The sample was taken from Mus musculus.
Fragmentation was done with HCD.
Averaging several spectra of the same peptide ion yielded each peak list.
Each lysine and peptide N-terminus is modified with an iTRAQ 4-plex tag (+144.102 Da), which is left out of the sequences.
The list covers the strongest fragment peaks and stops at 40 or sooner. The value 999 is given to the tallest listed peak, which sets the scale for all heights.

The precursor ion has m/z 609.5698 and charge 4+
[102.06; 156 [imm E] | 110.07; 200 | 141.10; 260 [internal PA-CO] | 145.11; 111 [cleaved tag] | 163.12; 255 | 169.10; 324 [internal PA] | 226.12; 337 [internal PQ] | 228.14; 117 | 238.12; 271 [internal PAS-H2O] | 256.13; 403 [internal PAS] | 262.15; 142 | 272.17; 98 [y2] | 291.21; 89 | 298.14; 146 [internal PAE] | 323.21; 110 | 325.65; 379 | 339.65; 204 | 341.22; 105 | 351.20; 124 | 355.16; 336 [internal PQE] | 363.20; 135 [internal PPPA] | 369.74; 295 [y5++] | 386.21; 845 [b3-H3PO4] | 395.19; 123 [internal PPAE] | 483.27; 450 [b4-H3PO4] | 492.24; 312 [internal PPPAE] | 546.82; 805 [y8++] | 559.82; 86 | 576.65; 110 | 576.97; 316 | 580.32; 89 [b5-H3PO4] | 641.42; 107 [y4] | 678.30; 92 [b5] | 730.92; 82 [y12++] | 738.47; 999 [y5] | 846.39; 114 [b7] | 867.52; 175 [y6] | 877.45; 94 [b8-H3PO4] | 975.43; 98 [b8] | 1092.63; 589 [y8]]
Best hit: SAT(ph)PPPAEPASLPQEPPKPR - more likely than not, 75%; S(ph)ATPPPAEPASLPQEPPKPR - less likely, 25%
These differ only in where the modification sits.